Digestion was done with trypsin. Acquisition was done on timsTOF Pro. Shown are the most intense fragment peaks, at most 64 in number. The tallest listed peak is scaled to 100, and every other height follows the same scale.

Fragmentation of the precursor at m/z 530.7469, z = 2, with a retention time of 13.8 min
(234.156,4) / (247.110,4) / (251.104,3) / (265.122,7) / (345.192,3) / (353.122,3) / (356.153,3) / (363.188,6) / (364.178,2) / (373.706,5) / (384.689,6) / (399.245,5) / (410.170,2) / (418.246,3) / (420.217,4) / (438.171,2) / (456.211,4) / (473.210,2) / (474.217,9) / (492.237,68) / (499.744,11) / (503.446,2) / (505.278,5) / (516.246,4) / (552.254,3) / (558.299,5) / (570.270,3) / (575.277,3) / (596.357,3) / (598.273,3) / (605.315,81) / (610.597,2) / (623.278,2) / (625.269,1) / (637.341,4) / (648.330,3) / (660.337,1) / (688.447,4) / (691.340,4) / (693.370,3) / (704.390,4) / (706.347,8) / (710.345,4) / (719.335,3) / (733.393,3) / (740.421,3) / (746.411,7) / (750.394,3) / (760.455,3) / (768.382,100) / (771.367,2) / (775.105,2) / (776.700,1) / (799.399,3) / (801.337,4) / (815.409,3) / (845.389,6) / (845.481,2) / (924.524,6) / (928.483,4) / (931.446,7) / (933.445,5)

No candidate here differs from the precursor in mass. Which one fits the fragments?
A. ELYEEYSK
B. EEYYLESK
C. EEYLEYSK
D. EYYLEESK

The answer is D, EYYLEESK.

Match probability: 0.99
Ions assigned: 265.122 -> a2, 363.188 -> y3, 384.689 -> y6 2+, 438.171 -> b3-H2O, 474.217 -> y4-H2O, 492.237 -> y4, 605.315 -> y5, 768.382 -> y6, 931.446 -> y7